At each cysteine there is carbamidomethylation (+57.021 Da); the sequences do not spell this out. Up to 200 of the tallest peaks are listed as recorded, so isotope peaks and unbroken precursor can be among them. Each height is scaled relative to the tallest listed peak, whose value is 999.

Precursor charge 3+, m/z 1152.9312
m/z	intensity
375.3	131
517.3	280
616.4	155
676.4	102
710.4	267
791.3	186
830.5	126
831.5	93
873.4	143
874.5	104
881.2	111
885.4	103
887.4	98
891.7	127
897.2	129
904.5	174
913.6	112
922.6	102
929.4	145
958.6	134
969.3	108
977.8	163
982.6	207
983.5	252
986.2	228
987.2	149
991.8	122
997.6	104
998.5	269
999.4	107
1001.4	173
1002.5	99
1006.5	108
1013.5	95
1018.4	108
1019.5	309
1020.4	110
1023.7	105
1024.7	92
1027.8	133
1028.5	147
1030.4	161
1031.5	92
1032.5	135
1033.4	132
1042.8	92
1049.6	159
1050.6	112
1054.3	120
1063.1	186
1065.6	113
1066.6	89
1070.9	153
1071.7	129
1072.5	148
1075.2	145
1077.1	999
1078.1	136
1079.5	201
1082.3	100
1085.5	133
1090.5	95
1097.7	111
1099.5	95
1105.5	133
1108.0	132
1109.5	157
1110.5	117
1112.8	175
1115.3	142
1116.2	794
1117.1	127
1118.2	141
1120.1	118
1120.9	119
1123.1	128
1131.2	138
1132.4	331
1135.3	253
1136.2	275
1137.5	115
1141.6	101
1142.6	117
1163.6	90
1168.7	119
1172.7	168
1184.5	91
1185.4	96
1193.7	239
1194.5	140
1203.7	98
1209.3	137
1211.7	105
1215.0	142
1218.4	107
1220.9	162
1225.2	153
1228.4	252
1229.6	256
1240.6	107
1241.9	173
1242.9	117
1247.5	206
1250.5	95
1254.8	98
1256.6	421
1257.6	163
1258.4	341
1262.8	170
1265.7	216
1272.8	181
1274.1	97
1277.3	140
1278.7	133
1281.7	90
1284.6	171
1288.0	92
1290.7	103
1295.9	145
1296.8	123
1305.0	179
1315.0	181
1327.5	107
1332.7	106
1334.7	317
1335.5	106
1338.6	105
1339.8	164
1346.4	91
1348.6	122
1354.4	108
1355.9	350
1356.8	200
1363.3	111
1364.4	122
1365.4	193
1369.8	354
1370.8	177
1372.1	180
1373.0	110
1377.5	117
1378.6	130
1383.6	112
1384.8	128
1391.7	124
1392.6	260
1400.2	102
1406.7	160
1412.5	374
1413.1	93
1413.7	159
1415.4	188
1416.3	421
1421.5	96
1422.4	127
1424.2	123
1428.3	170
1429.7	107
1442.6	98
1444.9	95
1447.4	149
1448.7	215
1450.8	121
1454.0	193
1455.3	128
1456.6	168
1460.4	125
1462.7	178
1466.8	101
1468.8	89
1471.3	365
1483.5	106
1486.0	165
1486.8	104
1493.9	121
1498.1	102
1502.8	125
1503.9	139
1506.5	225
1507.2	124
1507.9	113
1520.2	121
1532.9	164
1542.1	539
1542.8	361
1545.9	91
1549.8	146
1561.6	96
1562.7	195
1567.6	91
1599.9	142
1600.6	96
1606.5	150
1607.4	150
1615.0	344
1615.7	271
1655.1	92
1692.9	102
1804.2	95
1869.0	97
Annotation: y3+ (375.3) | y5+ (517.3) | y6+ (616.4) | y8+ (830.5) | b16++ (929.4) | y9+ (958.6) | b17++ (986.2) | b9+ (1030.4) | b9+ M+1 (1031.5) | y11+ (1142.6) | b21++ (1193.7) | y12+ (1256.6) | y12+ M+1 (1257.6) | y13+ (1355.9) | y13+ M+1 (1356.8) | b25-H2O++ (1412.5) | y26++ (1428.3) | b13+ (1502.8) | b13+ M+1 (1503.9) | b27++ (1506.5) | b28++ (1542.1) | y15+ (1599.9) | b29++ (1606.5) | b14+ (1615.7)
Sequence: GMIWNTDLVETLELQNLMVNALQTIVAAEAR - strong, 90%
Modified residues: none; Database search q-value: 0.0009; From protein: Succinate dehydrogenase [ubiquinone] flavoprotein subunit, mitochondrial (CGI_10022522, K1R115); Organism: Magallana gigas; Observed mass: 3455.772 Da; Order not shown by the fragments: G1-N5, T6-V9, E10-E13, Q15-N16, T24-I25, A30-R31

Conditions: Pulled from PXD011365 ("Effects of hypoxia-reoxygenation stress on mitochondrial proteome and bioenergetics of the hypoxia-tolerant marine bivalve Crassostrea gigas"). Sample from Magallana gigas. Enzyme used for proteolysis: trypsin. The fragment scans are low resolution (about ±0.5 m/z).